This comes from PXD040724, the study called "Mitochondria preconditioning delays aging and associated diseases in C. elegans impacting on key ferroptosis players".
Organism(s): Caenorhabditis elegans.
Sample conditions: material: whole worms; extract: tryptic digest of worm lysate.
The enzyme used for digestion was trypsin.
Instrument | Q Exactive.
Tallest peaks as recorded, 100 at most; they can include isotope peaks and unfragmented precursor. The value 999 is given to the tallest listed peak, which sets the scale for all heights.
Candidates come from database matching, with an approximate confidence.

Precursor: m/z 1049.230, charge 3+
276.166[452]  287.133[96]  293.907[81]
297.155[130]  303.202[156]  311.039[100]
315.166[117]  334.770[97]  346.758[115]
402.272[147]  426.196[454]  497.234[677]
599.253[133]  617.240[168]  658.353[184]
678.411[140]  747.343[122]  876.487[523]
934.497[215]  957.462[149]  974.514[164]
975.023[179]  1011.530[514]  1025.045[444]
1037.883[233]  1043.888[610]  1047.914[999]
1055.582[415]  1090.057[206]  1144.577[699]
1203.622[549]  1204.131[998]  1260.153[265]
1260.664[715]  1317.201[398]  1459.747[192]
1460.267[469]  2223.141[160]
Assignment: QVSQALIDLETNDDVQSQLKELYIVGVK, probability 90%
PTMs: none
Elemental formula: C138H229N35O48
Theoretical neutral mass: 3144.6554 Da
Backbone bonds with an ion: 9 of 27
Order not fixed by the main ion series: Q1-V2, Q4-L6, D8-E10, N12-L22, Y23-I24, G26-K28
Annotated peaks:
ion	m/z
int SQA	287.13
b3-H2O	297.16
y3	303.20
b3	315.17
y4	402.27
b4-NH3	426.20
b5-NH3	497.23
y6	678.41
y17^2	974.51
y17^2+i	975.02
y18^2	1025.05
y21^2	1203.62
y21^2+i	1204.13
y22^2	1260.15
y22^2+i	1260.66
y26^2	1459.75